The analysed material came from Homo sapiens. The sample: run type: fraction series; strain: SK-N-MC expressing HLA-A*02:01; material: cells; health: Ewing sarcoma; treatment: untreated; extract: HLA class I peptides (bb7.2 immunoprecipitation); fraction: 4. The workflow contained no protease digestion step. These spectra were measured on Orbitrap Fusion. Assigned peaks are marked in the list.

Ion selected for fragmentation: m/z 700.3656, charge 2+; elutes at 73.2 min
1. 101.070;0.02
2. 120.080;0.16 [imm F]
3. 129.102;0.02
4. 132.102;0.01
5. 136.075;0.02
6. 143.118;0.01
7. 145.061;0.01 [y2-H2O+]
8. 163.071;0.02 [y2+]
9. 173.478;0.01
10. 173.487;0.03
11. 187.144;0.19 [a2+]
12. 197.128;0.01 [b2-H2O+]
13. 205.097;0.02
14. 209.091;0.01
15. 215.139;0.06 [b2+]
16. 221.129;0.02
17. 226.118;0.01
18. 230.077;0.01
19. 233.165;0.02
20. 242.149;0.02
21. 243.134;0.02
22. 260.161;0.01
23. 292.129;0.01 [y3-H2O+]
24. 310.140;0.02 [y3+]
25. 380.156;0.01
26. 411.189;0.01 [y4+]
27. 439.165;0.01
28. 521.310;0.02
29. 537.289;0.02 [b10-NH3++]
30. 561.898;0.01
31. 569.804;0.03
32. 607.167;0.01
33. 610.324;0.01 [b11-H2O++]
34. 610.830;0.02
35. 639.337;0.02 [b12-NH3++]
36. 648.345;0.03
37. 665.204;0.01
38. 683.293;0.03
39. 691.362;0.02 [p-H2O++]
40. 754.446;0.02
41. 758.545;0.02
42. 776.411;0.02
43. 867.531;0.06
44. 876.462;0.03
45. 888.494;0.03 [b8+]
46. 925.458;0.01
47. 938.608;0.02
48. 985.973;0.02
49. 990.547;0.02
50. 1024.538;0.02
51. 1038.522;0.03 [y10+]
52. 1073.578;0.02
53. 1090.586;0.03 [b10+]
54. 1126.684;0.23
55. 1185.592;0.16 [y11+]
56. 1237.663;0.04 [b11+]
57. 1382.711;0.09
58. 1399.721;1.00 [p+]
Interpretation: TLFGNNKLTTFGS (confidence 99%)
Modifications: none | Formula: C63H98N16O20 | Calculated monoisotopic mass: 1398.7143 Da | Bond coverage: 6 of 12 | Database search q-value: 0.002 | Observed mass: 1398.717 Da